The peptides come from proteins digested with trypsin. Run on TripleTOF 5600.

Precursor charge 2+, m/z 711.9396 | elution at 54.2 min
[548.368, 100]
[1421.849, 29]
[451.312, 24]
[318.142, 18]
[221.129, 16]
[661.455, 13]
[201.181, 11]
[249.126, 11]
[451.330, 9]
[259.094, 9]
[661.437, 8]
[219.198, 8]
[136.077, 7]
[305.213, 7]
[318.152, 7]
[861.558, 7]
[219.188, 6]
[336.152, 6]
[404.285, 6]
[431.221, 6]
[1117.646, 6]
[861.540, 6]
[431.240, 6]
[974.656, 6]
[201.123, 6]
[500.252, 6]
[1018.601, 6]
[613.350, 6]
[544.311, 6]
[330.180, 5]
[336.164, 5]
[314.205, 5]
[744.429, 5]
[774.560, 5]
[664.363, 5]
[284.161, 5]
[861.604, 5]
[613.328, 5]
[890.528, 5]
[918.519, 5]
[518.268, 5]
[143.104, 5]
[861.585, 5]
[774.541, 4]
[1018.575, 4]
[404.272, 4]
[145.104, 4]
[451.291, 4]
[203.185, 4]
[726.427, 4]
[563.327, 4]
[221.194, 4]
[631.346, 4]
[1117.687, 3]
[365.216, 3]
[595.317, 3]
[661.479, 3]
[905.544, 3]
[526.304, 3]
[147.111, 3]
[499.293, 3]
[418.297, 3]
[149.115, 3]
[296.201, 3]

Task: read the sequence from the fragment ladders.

Precursor record: m/z 711.9396 | charge 2+ | neutral mass 1421.865 Da.

We read the y series from the C-terminus, starting from water plus a proton (19.018):
y1 451.312: +432.294 = K(+304.21)
y2 548.368: +97.056 = P
y3 661.455: +113.087 = L/I
y4 774.541: +113.086 = L/I
y5 861.558: +87.017 = S
y6 974.656: +113.098 = L/I
MH+ minus the last y ion: 448.22 = an unassigned stretch

b ions read from the N-terminal end; the starting point is a proton (1.007):
b2 249.126: +248.119 = a gap, perhaps F + T
b3 336.152: +87.026 = S

Given the precursor mass, the b ion at 336.152 and the y ion at 974.656 break bonds that are 113.07 apart: L/I

The steps fix <248.119>SLLSLLPK(+304.21), where a mass stands for residues that they leave open. Leu and Ile weigh the same, so both are written L.

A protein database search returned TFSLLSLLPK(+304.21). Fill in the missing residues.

248.119 = TF (calculated 248.116)
Its calculated mass is 1421.880 Da, and the precursor gives 1421.865.

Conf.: confident
Marked peaks: 201.123 int(SL); 221.129 a2+; 249.126 b2+; 305.213 tag ion; 314.205 int(SLL); 318.142 b3-H2O+; 336.152 b3+; 431.221 b4-H2O+; 451.312 y1+; 544.311 b5-H2O+; 548.368 y2+; 631.346 b6-H2O+; 661.455 y3+; 744.429 b7-H2O+; 774.541 y4+; 861.558 y5+; 974.656 y6+